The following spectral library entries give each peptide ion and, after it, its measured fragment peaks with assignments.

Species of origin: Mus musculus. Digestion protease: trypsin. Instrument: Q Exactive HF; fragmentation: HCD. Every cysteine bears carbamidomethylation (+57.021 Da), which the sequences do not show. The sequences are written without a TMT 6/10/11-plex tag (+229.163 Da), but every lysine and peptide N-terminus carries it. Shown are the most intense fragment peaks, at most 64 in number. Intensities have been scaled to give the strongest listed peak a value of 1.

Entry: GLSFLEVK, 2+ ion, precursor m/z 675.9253
120.081 = 0.090 (imm(F))
136.076 = 0.242
155.081 = 0.059
158.092 = 0.078
173.149 = 0.101
175.119 = 0.144
176.160 = 0.062
183.124 = 0.062
186.153 = 0.057
188.160 = 0.102
209.071 = 0.065
209.128 = 0.062
213.575 = 0.109
213.582 = 0.219
216.079 = 0.306
230.170 = 1.000 (intact tag)
230.176 = 0.072
243.600 = 0.101
248.181 = 0.131
250.104 = 0.087
257.111 = 0.066
259.197 = 0.063 (a(1)+)
264.605 = 0.067
265.108 = 0.097
265.613 = 0.034
271.613 = 0.145
287.191 = 0.215 (b(1)+)
301.427 = 0.116
305.638 = 0.063
308.081 = 0.113
327.146 = 0.082
365.238 = 0.302
372.280 = 0.175 (a(2)+)
376.275 = 0.315 (y(1)+)
393.233 = 0.431
400.275 = 0.157 (b(2)+)
416.225 = 0.125
424.230 = 0.054
447.685 = 0.033
475.344 = 0.169 (y(2)+)
478.323 = 0.073
487.308 = 0.240 (b(3)+)
506.317 = 0.246
518.741 = 0.070
550.289 = 0.073
590.814 = 0.033
604.387 = 0.121 (y(3)+)
605.825 = 0.065
606.381 = 0.130 (a(4)+)
633.335 = 0.119
634.376 = 0.228 (b(4)+)
641.387 = 0.099
669.379 = 0.076
717.470 = 0.070 (y(4)+)
726.403 = 0.055
747.460 = 0.195 (b(5)+)
783.421 = 0.034
840.445 = 0.035
876.502 = 0.272 (b(6)+)
951.572 = 0.063 (y(6)+)
975.573 = 0.073 (b(7)+)
1192.713 = 0.065
1193.712 = 0.126
1195.720 = 0.116
Estimated confidence: firm, 99%

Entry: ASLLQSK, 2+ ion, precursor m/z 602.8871
155.126 = 0.010
167.093 = 0.017
173.129 = 0.027 (int. SL-CO)
173.150 = 0.062
175.119 = 0.021
175.156 = 0.024
176.159 = 0.043
186.153 = 0.067
188.160 = 0.093
188.165 = 0.018
201.123 = 0.036 (int. SL)
213.746 = 0.029
213.769 = 0.033
213.775 = 0.080
229.167 = 0.011
230.165 = 0.013
230.170 = 1.000 (intact tag)
230.176 = 0.083
242.150 = 0.011 (int. LQ)
248.181 = 0.087
254.150 = 0.029
273.212 = 0.177 (a(1)+)
301.207 = 0.283 (b(1)+)
301.427 = 0.038
305.182 = 0.012
309.189 = 0.023
329.239 = 0.023
360.243 = 0.094 (a(2)+)
370.228 = 0.045 (b(2)-H2O+)
376.275 = 0.205 (y(1)+)
382.166 = 0.011
388.239 = 0.455 (b(2)+)
416.214 = 0.020
420.220 = 0.011
445.297 = 0.022 (y(2)-H2O+)
463.307 = 0.305 (y(2)+)
471.313 = 0.025
473.328 = 0.195 (a(3)+)
483.312 = 0.045 (b(3)-H2O+)
500.339 = 0.016
501.323 = 0.448 (b(3)+)
547.323 = 0.010
573.356 = 0.025 (y(3)-H2O+)
574.339 = 0.070 (y(3)-NH3+)
586.412 = 0.058 (a(4)+)
591.366 = 0.237 (y(3)+)
614.407 = 0.275 (b(4)+)
631.435 = 0.047
704.450 = 0.153 (y(4)+)
714.471 = 0.044 (a(5)+)
742.466 = 0.213 (b(5)+)
746.439 = 0.018
801.500 = 0.010 (a(6)+)
811.485 = 0.011 (b(6)-H2O+)
817.535 = 0.044 (y(5)+)
829.498 = 0.064 (b(6)+)
847.510 = 0.040
904.567 = 0.101 (y(6)+)
975.603 = 0.063
1029.623 = 0.031
1032.627 = 0.030
1046.643 = 0.140
1047.640 = 0.180
1050.648 = 0.186
Estimated confidence: firm, 99%